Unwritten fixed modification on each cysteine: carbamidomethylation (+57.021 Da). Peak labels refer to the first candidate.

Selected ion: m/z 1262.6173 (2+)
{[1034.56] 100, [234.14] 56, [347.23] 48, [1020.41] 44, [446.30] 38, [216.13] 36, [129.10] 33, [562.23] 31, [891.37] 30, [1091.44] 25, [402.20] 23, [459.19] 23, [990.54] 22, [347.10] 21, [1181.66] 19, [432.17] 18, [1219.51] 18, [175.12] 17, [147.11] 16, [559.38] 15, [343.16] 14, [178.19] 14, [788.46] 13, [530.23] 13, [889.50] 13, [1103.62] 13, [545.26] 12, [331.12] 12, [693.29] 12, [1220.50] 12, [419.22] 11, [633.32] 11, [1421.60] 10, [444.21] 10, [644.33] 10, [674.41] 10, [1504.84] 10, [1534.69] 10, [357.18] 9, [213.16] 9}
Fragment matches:
- y1+, 147.11
- y2+, 234.14
- y3+, 347.23
- y4+, 446.30
- y5+, 559.38
- y6+, 674.41
- y7+, 788.46
- y8+, 889.50
- y9+, 990.54
- y10+, 1103.62
- b2+, 216.13
- b4+, 402.20
- b5+, 562.23
- b8+, 891.37
- b9+, 1020.41
- b10+, 1091.44
- b11+, 1219.51
- b13+, 1421.60
- b14+, 1534.69
- y1-H2O+, 129.10
- IV internal, 213.16
- TND internal, 331.12
- NDI internal, 343.16
- ADC internal, 347.10
- TTND internal, 432.17
- TNDI internal, 444.21
- PTME internal, 459.19
- PTMEA internal, 530.23
Proposed peptide: SKADCPTMEAQTTLTTNDIVISK (0.99)
Modified residues: only the fixed ones; Elemental formula: C104H178N28O40S2; Calculated monoisotopic mass: 2523.2197 Da; Share of listed intensity explained: 72%; Bonds covered: 17 of 22; Neutral mass: 2523.220 Da

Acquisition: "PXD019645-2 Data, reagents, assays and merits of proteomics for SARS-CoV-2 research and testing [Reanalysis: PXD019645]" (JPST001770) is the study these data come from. The protease used was trypsin. Instrument: Orbitrap Fusion Lumos.